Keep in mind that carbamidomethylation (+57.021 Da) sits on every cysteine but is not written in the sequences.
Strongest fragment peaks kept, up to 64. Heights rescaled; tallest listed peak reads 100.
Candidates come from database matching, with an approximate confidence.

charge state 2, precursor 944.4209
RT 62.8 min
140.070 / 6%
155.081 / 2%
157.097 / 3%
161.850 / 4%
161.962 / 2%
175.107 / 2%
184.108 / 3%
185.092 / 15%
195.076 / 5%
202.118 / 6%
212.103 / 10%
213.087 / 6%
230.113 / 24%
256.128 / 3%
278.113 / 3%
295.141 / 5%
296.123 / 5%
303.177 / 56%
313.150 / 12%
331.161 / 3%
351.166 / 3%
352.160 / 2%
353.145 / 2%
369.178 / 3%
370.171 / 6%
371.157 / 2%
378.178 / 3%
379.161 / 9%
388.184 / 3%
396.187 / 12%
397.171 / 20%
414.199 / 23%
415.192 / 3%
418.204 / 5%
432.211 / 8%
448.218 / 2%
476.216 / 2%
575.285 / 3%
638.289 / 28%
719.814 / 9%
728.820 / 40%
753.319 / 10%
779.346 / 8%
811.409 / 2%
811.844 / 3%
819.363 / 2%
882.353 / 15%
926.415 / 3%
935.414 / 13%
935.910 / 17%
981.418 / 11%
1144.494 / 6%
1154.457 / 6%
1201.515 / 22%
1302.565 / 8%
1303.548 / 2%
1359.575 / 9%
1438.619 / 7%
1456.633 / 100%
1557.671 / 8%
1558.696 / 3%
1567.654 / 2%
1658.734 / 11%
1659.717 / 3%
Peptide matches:
1) QTTTPGTGYVEDGYDQR: near certain
Modifications: none | Calculated monoisotopic mass: 1886.8282 Da | Share of listed intensity explained: 78% | Protein match: Vitamin B12 transporter BtuB (btuB, P06129) | Organism: Escherichia coli | Neutral mass: 1886.827 Da
Explained peaks:
- y2, 303.177
- y3, 418.204
- y5, 638.289
- y6, 753.319
- y7, 882.353
- y8, 981.418
- y9, 1144.494
- y10, 1201.515
- y11, 1302.565
- y12, 1359.575
- y13, 1456.633
- y13++, 728.820
- y14, 1557.671
- y14++, 779.346
- y15, 1658.734
- b2, 230.113
- b3, 331.161
- b4, 432.211
- y13-H2O, 1438.619
- y13-H2O++, 719.814
- b2-H2O, 212.103
- b2-NH3, 213.087
- b3-H2O, 313.150
- b4-H2O, 414.199
- b15-H2O, 1567.654
- a2, 202.118
- precursor-H2O++, 935.414
- precursor-NH3++, 935.910
- internal PG, 155.081
- internal TPG, 256.128
- internal GTGY, 379.161
- internal PGTGY, 476.216
- internal PGTGYV, 575.285

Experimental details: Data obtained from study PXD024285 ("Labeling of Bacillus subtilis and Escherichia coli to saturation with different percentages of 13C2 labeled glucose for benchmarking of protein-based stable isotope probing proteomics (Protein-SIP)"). Species in the dataset: Escherichia coli and Bacillus subtilis subsp. subtilis 6051-HGW. Experimental condition: strain: K12; material: cells; medium: M9 minimal medium with glucose; treatment: glucose-2-13C labeling; dose: 0% 13C2 glucose (natural abundance). Proteins were proteolysed with trypsin. Acquisition details: instrument Q Exactive Plus, fragmentation HCD.